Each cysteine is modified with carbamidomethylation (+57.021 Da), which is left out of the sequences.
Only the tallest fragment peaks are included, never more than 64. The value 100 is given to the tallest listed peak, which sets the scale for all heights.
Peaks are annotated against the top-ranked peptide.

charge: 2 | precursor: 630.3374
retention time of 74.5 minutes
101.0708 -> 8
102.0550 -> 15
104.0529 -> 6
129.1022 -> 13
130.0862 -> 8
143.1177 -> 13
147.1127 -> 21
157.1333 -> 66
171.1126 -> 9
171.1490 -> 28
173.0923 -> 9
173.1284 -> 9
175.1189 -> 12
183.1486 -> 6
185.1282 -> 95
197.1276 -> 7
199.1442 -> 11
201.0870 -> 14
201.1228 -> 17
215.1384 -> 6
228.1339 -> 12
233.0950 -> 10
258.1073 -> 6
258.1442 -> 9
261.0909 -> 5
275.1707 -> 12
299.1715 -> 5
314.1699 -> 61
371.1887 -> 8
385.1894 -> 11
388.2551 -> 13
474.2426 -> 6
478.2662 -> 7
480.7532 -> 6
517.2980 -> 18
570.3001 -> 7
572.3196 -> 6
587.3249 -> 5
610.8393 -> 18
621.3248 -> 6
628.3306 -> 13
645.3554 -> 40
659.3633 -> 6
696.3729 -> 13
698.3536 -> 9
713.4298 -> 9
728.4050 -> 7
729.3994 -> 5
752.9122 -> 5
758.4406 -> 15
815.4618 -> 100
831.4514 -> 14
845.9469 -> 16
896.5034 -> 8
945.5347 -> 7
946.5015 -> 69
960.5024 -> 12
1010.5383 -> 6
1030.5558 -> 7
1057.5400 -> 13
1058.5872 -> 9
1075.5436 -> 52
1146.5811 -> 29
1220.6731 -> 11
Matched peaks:
| m/z | ion |
|---|---|
| 147.11 | y1+ |
| 275.17 | y2+ |
| 388.26 | y3+ |
| 517.30 | y4+ |
| 645.36 | y5+ |
| 758.44 | y6+ |
| 815.46 | y7+ |
| 946.50 | y8+ |
| 1075.54 | y9+ |
| 1146.58 | y10+ |
| 185.13 | b2+ |
| 314.17 | b3+ |
| 129.10 | y1-H2O+ |
| 130.09 | y1-NH3+ |
| 258.14 | y2-NH3+ |
| 628.33 | y5-NH3+ |
| 1057.54 | y9-H2O+ |
| 157.13 | a2+ |
| 621.32 | prec-H2O++ |
| 143.12 | int. GI-CO |
| 171.11 | int. GI |
| 173.09 | int. AE-CO |
| 201.09 | int. AE |
| 233.10 | int. EM-CO |
| 258.11 | int. QE |
| 261.09 | int. EM |
| 299.17 | int. GIQ |
| 101.07 | Q immonium |
| 102.06 | E immonium |
| 104.05 | M immonium |
Leading candidate: LAEMGIQELQK
Posterior probability: 99%
Modified residues: none; Molecular formula: C54H94N14O18S; Precursor mass error: +0.9 ppm; Bond coverage: 10 of 10; Neutral mass: 1258.660 Da

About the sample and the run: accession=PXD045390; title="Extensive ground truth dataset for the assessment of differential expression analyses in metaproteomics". Peptides were generated by digestion with trypsin. Measured on Orbitrap Exploris 480 (HCD).